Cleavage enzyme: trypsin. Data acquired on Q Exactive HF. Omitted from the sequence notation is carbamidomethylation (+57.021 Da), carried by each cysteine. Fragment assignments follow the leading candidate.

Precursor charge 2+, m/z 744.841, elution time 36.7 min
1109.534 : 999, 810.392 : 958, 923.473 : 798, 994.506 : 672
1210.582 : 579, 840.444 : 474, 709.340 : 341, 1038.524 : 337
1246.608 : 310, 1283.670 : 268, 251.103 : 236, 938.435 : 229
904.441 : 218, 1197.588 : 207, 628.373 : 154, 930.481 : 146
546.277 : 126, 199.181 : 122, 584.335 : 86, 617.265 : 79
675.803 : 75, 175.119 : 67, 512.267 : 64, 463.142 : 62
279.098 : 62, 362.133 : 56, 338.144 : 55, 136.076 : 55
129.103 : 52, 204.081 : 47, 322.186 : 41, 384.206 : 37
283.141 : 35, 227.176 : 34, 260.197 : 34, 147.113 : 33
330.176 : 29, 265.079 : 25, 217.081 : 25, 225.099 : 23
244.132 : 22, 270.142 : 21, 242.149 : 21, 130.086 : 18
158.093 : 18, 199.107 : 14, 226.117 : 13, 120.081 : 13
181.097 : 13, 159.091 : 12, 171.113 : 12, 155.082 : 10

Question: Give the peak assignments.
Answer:
y(1) +R	175.119
y(2) +F	322.186
y(4) +SH	546.277
y(5) +Y	709.340
y(6) +T	810.392
y(7) +L	923.473
y(8) +A	994.506
y(9) +D	1109.534
y(10) +T	1210.582
b(2) +DY	279.098
y(1)-NH3	158.093
b(3)-H2O	362.133
a(2)	251.103
int. TD	217.081
int. SH	225.099
imm. F	120.081
imm. Y	136.076

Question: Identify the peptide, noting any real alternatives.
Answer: DYTDALTYSHFR
Probability: 0.99